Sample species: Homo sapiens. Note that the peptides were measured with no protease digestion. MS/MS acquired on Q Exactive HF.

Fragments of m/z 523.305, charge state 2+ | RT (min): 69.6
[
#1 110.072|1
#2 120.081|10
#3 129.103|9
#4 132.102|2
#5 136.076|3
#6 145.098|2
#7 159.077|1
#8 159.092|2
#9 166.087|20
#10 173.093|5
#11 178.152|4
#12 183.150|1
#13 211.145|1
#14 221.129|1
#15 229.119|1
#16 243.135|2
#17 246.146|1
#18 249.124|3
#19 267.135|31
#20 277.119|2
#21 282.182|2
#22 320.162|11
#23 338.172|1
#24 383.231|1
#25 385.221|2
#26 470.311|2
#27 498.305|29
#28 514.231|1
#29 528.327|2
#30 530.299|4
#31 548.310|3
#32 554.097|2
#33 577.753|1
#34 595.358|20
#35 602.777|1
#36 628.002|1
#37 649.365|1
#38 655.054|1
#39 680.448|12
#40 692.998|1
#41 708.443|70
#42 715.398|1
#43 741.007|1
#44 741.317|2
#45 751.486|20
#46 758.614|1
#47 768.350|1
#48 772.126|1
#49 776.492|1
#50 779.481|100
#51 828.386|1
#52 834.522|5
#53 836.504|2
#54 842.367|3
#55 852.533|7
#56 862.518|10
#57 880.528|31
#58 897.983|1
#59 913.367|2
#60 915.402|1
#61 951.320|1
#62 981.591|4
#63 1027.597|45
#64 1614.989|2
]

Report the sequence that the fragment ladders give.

For precursor m/z 523.305 and charge 2+: neutral mass 1044.595 Da.

y ions in order from the C-terminus, measured from water plus a proton (19.018):
y1 166.087: +147.069 = F
y2 267.135: +101.048 = T
y3 338.172: +71.037 = A
y5 548.310: +210.138 = perhaps L/I + P (order unknown)
Between the last y ion and the whole peptide (MH+): 497.29 = a stretch of undetermined residues

b series from the N-terminal end, starting value H+ (1.007):
b ion 385.221: +384.214 = a stretch of undetermined residues
b ion 498.305: +113.084 = L/I
b ion 595.358: +97.053 = P
b ion 708.443: +113.085 = L/I
b ion 779.481: +71.038 = A
b ion 880.528: +101.047 = T
Delta (MH+ - H2O - last b): 147.06 = F

Reading, N- to C-terminus: [384.214 Da]LPLATF (unresolved stretches are given as masses). Read L as L or I.

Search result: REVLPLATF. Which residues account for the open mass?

384.214 = REV (calculated 384.212)
The peptide's calculated mass is 1044.597 Da.

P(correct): 99%
Assignments:
- 120.081: imm F
- 145.098: internal AT-CO
- 166.087: y1
- 173.093: internal AT
- 183.150: internal LP-CO
- 211.145: internal LP
- 229.119: internal EV
- 249.124: y2-H2O
- 267.135: y2
- 282.182: internal PLA
- 320.162: y3-H2O
- 338.172: y3
- 383.231: internal PLAT
- 385.221: b3
- 470.311: a4
- 498.305: b4
- 530.299: y5-H2O
- 548.310: y5
- 595.358: b5
- 680.448: a6
- 708.443: b6
- 751.486: a7
- 779.481: b7
- 852.533: a8
- 862.518: b8-H2O
- 880.528: b8